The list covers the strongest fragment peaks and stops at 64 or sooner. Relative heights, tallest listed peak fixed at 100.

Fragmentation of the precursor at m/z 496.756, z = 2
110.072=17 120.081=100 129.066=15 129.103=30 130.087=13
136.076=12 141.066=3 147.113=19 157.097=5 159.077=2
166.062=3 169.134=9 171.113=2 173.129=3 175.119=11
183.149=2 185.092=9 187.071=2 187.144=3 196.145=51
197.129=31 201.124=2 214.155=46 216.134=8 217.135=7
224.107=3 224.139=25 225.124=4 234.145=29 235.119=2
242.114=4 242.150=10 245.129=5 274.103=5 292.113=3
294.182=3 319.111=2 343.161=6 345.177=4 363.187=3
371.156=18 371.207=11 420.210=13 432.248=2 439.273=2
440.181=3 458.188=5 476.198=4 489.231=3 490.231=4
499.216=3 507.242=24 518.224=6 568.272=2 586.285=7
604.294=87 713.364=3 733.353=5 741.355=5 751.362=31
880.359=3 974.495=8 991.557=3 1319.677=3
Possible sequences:
- QIFPSGESK (prob. 99%)
Mods: none
Calculated mass: 991.4975 Da
Neutral mass: 991.497 Da
Order not shown by the fragments: Q1-I2
Fragment ions:
| m/z | ion |
|---|---|
| 147.11 | y1 |
| 234.15 | y2 |
| 363.19 | y3 |
| 420.21 | y4 |
| 507.24 | y5 |
| 604.29 | y6 |
| 751.36 | y7 |
| 242.15 | b2 |
| 129.10 | y1-H2O |
| 130.09 | y1-NH3 |
| 216.13 | y2-H2O |
| 345.18 | y3-H2O |
| 489.23 | y5-H2O |
| 586.29 | y6-H2O |
| 733.35 | y7-H2O |
| 224.14 | b2-H2O |
| 225.12 | b2-NH3 |
| 371.21 | b3-H2O |
| 741.36 | b7-H2O |
| 214.16 | a2 |
| 157.10 | int. PS-CO |
| 159.08 | int. GE-CO |
| 185.09 | int. PS |
| 187.07 | int. GE |
| 217.14 | int. FP-CO |
| 242.11 | int. PSG |
| 245.13 | int. FP |
| 274.10 | int. SGE |
| 371.16 | int. PSGE |
| 458.19 | int. PSGES |
| 120.08 | immonium F |

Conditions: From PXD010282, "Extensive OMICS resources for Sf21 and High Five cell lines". The study's record names Spodoptera frugiperda and Trichoplusia ni. Conditions of this sample: strain: Sf21; material: cells; extract: tryptic peptides, high pH reversed-phase prefractionated; method: MaxQuant Andromeda peak list, HCD FTMS. Protease used: trypsin. The peak lists were processed by MaxQuant, which moves fragments of known charge to their 1+ m/z.